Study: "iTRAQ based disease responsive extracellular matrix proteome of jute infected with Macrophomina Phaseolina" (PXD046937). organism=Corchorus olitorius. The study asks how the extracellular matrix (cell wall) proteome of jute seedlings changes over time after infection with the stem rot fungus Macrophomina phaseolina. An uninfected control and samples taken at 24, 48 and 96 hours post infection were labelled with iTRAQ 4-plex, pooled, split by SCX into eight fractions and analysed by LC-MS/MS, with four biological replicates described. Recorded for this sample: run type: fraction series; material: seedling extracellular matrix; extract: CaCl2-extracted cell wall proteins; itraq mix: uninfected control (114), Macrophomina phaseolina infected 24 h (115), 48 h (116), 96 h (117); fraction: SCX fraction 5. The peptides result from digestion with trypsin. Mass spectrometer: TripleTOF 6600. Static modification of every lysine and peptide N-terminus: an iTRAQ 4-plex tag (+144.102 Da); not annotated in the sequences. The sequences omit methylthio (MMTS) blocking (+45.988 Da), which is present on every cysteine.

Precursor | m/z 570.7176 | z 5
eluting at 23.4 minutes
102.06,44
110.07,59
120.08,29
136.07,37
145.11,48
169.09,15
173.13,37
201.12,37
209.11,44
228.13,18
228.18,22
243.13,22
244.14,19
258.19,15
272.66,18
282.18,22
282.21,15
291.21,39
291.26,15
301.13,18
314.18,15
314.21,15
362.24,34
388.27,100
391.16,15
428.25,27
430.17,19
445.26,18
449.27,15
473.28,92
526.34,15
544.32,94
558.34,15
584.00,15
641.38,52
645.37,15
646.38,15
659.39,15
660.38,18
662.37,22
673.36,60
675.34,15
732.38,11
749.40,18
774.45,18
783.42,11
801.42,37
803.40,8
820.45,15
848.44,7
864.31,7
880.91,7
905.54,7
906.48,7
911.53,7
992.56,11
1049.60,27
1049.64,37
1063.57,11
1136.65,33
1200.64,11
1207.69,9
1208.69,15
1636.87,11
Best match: LTNAEQVSLLEYHASPEYKPK
Match confidence: 99%
Could also be: none in contention
PTMs: only the fixed ones | Calculated mass: 2848.5336 Da | Error: +6.3 ppm | Explained intensity: 59% | Cleavages seen: 12 of 20 | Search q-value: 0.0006 | Protein match: FAS1 domain-containing protein (COLO4_12576, A0A1R3K0I2) | Residues: 242-262 | Neutral mass: 2848.552 Da
Matched peaks:
102.06,44 "imm. E"
110.07,59 "imm. H"
120.08,29 "unassigned"
136.07,37 "imm. Y"
145.11,48 "tag ion"
169.09,15 "unassigned"
173.13,37 "unassigned"
201.12,37 "internal-SL"
209.11,44 "internal-HA"
228.13,18 "unassigned"
228.18,22 "unassigned"
243.13,22 "unassigned"
244.14,19 "unassigned"
258.19,15 "b1"
272.66,18 "unassigned"
282.18,22 "unassigned"
282.21,15 "unassigned"
291.21,39 "y1"
291.26,15 "unassigned"
301.13,18 "internal-YH"
314.18,15 "unassigned"
314.21,15 "internal-SLL"
362.24,34 "unassigned"
388.27,100 "y2"
391.16,15 "unassigned"
428.25,27 "internal-QVSL"
430.17,19 "internal-EYH"
445.26,18 "unassigned"
449.27,15 "unassigned"
473.28,92 "b3"
526.34,15 "unassigned"
544.32,94 "b4"
558.34,15 "unassigned"
584.00,15 "y12^3+"
641.38,52 "unassigned"
645.37,15 "a5"
646.38,15 "unassigned"
659.39,15 "unassigned"
660.38,18 "unassigned"
662.37,22 "internal-PEYK"
673.36,60 "b5"
675.34,15 "unassigned"
732.38,11 "unassigned"
749.40,18 "unassigned"
774.45,18 "unassigned"
783.42,11 "b6-18"
801.42,37 "b6"
803.40,8 "unassigned"
820.45,15 "unassigned"
848.44,7 "b14-18^2+"
864.31,7 "unassigned"
880.91,7 "unassigned"
905.54,7 "unassigned"
906.48,7 "unassigned"
911.53,7 "unassigned"
992.56,11 "unassigned"
1049.60,27 "unassigned"
1049.64,37 "y6"
1063.57,11 "unassigned"
1136.65,33 "y7"
1200.64,11 "unassigned"
1207.69,9 "y8"
1208.69,15 "unassigned"
1636.87,11 "y11"